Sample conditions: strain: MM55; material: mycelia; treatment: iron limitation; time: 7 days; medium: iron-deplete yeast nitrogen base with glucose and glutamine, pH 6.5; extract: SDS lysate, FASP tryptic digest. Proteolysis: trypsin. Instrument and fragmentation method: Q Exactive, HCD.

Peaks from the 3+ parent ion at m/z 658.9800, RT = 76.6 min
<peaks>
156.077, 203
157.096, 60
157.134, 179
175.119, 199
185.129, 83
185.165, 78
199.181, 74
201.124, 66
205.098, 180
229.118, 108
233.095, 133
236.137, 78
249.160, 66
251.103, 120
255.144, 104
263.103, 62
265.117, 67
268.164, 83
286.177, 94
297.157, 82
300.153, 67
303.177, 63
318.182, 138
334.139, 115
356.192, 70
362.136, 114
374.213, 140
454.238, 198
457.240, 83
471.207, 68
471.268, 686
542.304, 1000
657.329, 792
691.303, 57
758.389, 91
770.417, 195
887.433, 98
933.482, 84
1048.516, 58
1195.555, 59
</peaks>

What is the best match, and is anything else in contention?
ALTMEYAFDYLDAPAQR
Assignment confidence: 0.99
Alternatives: none close

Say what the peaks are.
157.13 is a2 | 175.12 is y1 | 185.13 is b2 | 201.12 is internal-LD-CO | 205.10 is internal-TM-CO | 229.12 is internal-LD | 233.10 is internal-TM | 236.14 is y4++ | 263.10 is internal-FD | 268.16 is b3-H2O | 286.18 is b3 | 297.16 is internal-PAQ | 300.15 is internal-LDA | 303.18 is y2 | 334.14 is internal-AFD | 362.14 is internal-TME | 374.21 is y3 | 454.24 is y4-NH3 | 471.27 is y4 | 542.30 is y5 | 657.33 is y6 | 691.30 is b6-H2O | 770.42 is y7 | 933.48 is y8 | 1048.52 is y9 | 1195.56 is y10

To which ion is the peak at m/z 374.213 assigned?
At m/z 374.213 the ion is y3, which denotes the last 3 residues (AQR), charge 1+.